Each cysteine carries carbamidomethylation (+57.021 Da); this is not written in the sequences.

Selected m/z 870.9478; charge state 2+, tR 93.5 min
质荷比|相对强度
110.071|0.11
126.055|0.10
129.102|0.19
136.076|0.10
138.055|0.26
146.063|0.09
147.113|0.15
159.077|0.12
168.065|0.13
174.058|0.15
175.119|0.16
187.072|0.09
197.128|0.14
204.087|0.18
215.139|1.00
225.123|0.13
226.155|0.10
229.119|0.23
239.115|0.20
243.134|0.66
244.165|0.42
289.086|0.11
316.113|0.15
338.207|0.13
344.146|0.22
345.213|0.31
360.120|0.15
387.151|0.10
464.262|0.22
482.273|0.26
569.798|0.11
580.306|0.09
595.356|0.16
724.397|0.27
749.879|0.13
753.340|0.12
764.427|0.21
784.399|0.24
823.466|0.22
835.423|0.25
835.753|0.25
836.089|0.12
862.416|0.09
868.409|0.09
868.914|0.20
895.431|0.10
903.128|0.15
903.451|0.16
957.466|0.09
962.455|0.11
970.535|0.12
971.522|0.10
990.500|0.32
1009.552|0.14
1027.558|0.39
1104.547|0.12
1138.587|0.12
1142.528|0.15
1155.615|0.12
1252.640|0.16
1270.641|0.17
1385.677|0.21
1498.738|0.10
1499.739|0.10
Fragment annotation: {"immonium H": 110.071, "y1-H2O": 129.102, "y1": 147.113, "a2": 215.139, "b2-H2O": 225.123, "y2-H2O": 226.155, "int. LD": 229.119, "int. HT": 239.115, "b2": 243.134, "y2": 244.165, "b3-H2O": 338.207, "int. LDD": 344.146, "y3": 345.213, "y4-H2O": 464.262, "y4": 482.273, "y10-NH3++": 569.798, "y5": 595.356, "y6": 724.397, "y13++": 749.879, "b7-H2O": 753.340, "y7": 823.466, "y8": 970.535, "y9-H2O": 1009.552, "y9": 1027.558, "y10-NH3": 1138.587, "y10": 1155.615, "y11-H2O": 1252.640, "y11": 1270.641, "y12": 1385.677}
Top candidate: EILDDQGFVEIHTPK
Reliability: very high
Molecular formula: C78H121N19O26 | Calculated monoisotopic mass: 1739.8730 Da | Precursor error: +4.6 ppm | Matched intensity: 57% | Protein match: Aspartate--tRNA ligase, cytoplasmic (DPMN_074193, A0A9D3YEV3) | Residues: 233-247 | Stretches of unproven order: E1-I2

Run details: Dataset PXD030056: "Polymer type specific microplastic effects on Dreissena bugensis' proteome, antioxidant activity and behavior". The material is from Dreissena rostriformis bugensis. Recorded for this sample: material: digestive gland. Protein digestion was performed with trypsin. Instrument used: Q Exactive HF-X.